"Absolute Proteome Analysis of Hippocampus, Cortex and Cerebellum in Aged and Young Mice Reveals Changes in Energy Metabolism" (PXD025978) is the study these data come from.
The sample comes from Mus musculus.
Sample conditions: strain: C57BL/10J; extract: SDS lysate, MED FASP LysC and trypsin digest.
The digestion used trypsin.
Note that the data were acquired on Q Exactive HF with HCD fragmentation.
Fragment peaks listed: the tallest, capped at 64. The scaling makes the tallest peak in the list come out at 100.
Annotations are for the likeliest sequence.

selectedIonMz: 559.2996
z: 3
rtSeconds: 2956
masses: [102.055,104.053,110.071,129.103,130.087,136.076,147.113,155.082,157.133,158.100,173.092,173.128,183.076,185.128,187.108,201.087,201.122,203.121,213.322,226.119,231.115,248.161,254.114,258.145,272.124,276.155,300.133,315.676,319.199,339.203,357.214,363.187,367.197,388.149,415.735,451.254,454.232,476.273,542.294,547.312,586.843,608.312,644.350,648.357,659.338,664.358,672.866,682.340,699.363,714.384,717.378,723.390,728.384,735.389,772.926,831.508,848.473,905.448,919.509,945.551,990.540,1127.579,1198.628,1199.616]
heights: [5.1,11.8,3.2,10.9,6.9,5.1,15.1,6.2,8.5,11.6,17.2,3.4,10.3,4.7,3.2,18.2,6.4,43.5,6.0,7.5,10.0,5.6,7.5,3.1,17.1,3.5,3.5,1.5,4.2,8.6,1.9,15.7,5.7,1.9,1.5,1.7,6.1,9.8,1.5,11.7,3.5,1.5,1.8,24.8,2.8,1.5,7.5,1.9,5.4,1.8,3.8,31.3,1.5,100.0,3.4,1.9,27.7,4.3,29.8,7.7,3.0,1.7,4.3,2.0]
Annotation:
ion	m/z
y1+ +K	147.113
y2+ +T	248.161
y3+ +A	319.199
y8+	831.508
y9+ +N	945.551
y11++ +NI	586.843
y12++ +D	644.350
y13++ +G	672.866
y14++ +T	723.390
y15++ +V	772.926
b2+ +MV	231.115
y1-H2O+	129.103
y1-NH3+	130.087
y13-NH3++	664.358
y14-H2O++	714.384
a2+	203.121
internal VTG	258.145
internal AIAT	357.214
internal TGDN	388.149
Imm-M	104.053
Call: MVTGDNINTARAIATK
Chance of being right: 99%
Lower-ranked matches: -
Modified residues: none
Mass error: +2.8 ppm
Explained intensity: 29%
Bonds covered: 10 of 15
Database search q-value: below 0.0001
Source protein: Plasma membrane calcium-transporting ATPase 1 (Atp2b1, G5E829)
Species: Mus musculus
Residues whose order the peaks leave open: N6-I7, T9-I13